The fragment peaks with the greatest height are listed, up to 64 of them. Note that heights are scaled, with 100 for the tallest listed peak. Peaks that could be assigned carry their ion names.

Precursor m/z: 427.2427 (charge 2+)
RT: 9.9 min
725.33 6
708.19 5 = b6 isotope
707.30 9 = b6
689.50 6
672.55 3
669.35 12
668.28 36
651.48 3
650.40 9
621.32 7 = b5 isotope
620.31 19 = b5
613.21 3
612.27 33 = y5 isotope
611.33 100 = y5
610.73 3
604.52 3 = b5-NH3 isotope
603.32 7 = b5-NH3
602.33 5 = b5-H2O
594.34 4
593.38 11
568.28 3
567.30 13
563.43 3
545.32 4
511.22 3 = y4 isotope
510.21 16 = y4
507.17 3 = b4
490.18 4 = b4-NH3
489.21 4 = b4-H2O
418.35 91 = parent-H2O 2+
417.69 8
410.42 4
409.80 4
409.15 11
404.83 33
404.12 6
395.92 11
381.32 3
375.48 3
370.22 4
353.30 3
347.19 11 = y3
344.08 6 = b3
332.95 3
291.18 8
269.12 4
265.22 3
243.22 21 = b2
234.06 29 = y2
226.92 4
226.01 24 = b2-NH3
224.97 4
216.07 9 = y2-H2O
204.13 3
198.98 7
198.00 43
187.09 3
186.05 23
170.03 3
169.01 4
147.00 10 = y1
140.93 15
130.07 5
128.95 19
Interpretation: (cam)-GKTYISK
Certainty: 85%
Other candidates: something else (prob. 15%)
Modifications: carbamidomethylation on the N-terminus; Backbone bonds with an ion: 5 of 6; Residues the ladder does not order: G1-K2

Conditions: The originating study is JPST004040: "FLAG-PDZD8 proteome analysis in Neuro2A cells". The analysed material came from Mus musculus. The study identifies proteins that co-purify with PDZD8 in mouse Neuro2A neuroblastoma cells. FLAG-PDZD8 complexes were immunopurified from cells stably expressing FLAG-PDZD8 or a control vector, separated by SDS-PAGE, and analysed by shotgun proteomics. Peptides found in the control were subtracted from those in the FLAG-PDZD8 sample. Sample details: strain: Neuro2A; material: cells; extract: anti-FLAG immunoprecipitate, SDS-PAGE gel. Peptides were generated by digestion with trypsin. Acquired on LTQ Orbitrap with CID. Fragment m/z values are accurate only to about 0.5.